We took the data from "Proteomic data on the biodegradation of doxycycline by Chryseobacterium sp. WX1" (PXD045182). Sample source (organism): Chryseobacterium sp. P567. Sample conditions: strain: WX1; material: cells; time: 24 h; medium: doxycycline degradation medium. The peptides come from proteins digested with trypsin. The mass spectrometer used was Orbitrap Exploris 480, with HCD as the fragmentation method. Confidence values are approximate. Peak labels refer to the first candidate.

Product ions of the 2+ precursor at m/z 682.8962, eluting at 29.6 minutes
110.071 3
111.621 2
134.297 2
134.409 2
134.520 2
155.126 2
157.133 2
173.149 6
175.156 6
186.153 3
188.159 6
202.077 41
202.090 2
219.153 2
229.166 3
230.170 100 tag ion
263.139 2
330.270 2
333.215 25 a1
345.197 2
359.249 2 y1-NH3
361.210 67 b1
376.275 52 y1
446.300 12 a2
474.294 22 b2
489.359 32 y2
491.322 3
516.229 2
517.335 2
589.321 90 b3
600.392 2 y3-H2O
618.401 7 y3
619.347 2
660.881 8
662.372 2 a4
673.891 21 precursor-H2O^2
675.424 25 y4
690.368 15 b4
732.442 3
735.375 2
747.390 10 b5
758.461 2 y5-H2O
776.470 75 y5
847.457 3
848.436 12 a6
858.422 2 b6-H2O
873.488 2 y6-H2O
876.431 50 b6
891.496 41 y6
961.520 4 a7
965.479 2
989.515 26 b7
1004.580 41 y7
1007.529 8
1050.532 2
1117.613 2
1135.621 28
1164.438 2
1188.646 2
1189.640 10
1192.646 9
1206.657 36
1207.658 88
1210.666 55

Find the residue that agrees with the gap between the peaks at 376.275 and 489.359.
The gap comes to 113.084. The residue that fits is leucine or isoleucine (L/I), residue mass 113.084.

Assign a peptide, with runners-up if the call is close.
{"(tmt)-MIDTGEIK(tmt)": "high"}

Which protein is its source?
GDP-mannose pyrophosphatase (nudK, A0A411DQG5, Chryseobacterium indologenes), residues 169 to 176.

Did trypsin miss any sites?
No, none.